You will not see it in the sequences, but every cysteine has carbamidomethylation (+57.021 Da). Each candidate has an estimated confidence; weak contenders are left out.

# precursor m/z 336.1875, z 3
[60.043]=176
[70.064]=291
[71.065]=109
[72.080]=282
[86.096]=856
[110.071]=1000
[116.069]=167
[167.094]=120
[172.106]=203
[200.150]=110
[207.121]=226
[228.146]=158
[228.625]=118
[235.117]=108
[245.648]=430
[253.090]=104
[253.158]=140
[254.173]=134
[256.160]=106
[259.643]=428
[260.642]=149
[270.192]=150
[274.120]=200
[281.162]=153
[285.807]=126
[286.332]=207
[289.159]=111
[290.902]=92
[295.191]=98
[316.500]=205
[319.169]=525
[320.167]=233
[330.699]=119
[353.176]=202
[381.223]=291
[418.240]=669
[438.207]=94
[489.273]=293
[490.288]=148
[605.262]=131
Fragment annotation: 60.043 imm(S), 70.064 imm(P), 72.080 imm(V), 110.071 imm(H), 259.643 b4²⁺, 319.169 y3, 381.223 b3, 418.240 y4, 489.273 y5
Best match: [Formyl]-RVPHAVSGR, low, 60%
Neutral mass: 1005.541 Da

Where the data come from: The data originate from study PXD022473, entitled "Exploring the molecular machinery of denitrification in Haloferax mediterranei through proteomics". Organism(s): Haloferax mediterranei ATCC 33500. The study characterises the membrane proteome of the haloarchaeon Haloferax mediterranei grown anaerobically with nitrate (denitrifying conditions). Membranes were solubilised with Triton X-100 into micelles, which were enriched for denitrification enzymes by two anion-exchange chromatography steps, and the crude extract and eluates were analysed by LC-MS/MS. Experimental condition: strain: R-4 (ATCC 33500); material: membrane fraction (detergent micelles); genotype: wild type; treatment: anaerobic with 50 mM nitrate (denitrifying); time: 6 days anaerobic incubation; medium: 20% salt water with 0.5% yeast extract; extract: Triton X-100 solubilised membrane proteins; method: reversed-phase peptide LC, positive ESI QTOF, Auto MS/MS. The proteins were cleaved with trypsin. Ion dissociation was performed by CID.